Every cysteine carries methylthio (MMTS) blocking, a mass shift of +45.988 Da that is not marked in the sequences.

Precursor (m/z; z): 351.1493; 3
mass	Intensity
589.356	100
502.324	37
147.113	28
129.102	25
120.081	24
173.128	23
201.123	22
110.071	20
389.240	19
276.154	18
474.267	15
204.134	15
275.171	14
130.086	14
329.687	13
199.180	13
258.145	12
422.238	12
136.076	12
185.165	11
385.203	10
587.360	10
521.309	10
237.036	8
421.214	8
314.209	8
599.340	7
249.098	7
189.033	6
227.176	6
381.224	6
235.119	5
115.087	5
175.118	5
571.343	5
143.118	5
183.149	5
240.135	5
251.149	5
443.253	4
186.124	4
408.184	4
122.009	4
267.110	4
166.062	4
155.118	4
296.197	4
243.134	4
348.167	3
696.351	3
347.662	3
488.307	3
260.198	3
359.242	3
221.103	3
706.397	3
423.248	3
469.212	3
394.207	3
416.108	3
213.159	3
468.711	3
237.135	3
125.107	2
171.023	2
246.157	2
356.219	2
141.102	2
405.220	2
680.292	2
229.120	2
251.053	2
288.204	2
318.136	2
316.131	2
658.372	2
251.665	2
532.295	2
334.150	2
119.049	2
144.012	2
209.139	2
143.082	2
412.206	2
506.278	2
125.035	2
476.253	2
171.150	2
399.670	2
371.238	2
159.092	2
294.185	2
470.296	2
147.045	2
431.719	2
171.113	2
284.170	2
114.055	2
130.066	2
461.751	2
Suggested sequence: DCEHVFAGK
Chance of being right: 99%
Mods: only the fixed ones
Molecular formula: C44H66N12O14S2
Mass error: -0.2 ppm
Intensity explained: 31%
Backbone bonds with an ion: 8 of 8
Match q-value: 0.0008
Organism: Rattus norvegicus
Observed mass: 1050.426 Da
Residues whose order the peaks leave open: none
Peak identities: [(110.07, "Imm-H"), (120.08, "Imm-F"), (129.10, "y1-H2O"), (130.09, "y1-NH3"), (147.11, "y1"), (186.12, "y2-H2O"), (204.13, "y2"), (237.04, "a2"), (258.15, "y3-NH3"), (275.17, "y3"), (329.69, "y6^2"), (385.20, "y7-H2O^2"), (394.21, "y7^2"), (405.22, "y4-NH3"), (416.11, "int CEH"), (422.24, "y4"), (468.71, "y8^2"), (469.21, "y8^2+i"), (521.31, "y5"), (658.37, "y6")]

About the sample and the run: Material from Rattus norvegicus was analysed. Liver powder solubilised in 1% SDS, reduced with TCEP, alkylated with MMTS, SP4 cleanup, Lys-C/trypsin digestion, C18 desalting; 50 cm C18 nanoLC, 120 min gradient, Orbitrap Exploris 480 DDA with FAIMS (-40/-60 V). Experimental condition: strain: BXH6 recombinant inbred; material: liver; genotype: wild type. Enzymatic digestion was performed using trypsin. Instrument = Orbitrap Exploris 480; fragmentation = HCD.